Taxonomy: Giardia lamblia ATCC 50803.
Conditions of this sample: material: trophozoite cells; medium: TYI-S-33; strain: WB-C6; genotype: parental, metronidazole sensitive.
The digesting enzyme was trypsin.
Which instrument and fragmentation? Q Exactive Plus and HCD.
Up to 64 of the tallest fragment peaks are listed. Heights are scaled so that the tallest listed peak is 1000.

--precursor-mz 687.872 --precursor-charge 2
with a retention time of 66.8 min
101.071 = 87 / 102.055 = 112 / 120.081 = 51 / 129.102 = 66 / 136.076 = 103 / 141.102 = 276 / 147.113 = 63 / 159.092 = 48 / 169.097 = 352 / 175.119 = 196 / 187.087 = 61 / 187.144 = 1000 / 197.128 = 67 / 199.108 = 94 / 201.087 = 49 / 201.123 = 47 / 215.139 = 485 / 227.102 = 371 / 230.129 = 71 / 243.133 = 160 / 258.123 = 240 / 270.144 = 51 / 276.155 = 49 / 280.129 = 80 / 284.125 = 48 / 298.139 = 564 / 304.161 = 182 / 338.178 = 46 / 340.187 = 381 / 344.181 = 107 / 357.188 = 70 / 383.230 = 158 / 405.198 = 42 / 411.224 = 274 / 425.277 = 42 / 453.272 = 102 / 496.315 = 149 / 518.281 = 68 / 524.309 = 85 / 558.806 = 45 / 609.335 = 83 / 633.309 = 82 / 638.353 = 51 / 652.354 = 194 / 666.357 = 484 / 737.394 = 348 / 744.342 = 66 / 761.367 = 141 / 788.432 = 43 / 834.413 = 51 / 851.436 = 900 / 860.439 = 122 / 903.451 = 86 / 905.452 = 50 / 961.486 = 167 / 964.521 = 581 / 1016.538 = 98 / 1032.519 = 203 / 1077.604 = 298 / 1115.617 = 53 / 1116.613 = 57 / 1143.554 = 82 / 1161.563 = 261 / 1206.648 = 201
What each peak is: {"y1 +R": 175.12, "y2 +Y": 338.18, "y5 +GTL": 609.34, "y6 +G": 666.36, "y7 +A": 737.39, "y8 +N": 851.44, "y9 +L": 964.52, "y10 +L": 1077.60, "y11 +E": 1206.65, "y12++ +P": 652.35, "b2 +AP": 169.10, "b3 +E": 298.14, "b4 +L": 411.22, "b5 +L": 524.31, "b6 +N": 638.35, "y8-NH3": 834.41, "b3-H2O": 280.13, "a2": 141.10, "a3": 270.14, "a4": 383.23, "a5": 496.32, "internal-PE-CO": 199.11, "internal-PE": 227.10, "internal-EL": 243.13, "internal-PEL": 340.19, "internal-PELL": 453.27, "imm(E)": 102.06, "imm(Y)": 136.08}
Suggested sequence: APELLNAGGTLYR
Certainty: 99%
Other possibilities: none close
Modified residues: none
Formula: C61H99N17O19
Calculated mass: 1373.7303 Da
Intensity explained: 60%
Taxon: Giardia intestinalis
Precursor neutral mass: 1373.729 Da
Another precursor seems to contribute: TLEATVQDLEEK (2+, m/z 688.35): y1 147.11, b2 215.14, y2 276.16, b3 344.18, y3 405.20, y4 518.28, y5 633.31, y6 761.37, y7 860.44, y8 961.49, y9 1032.52, y10 1161.56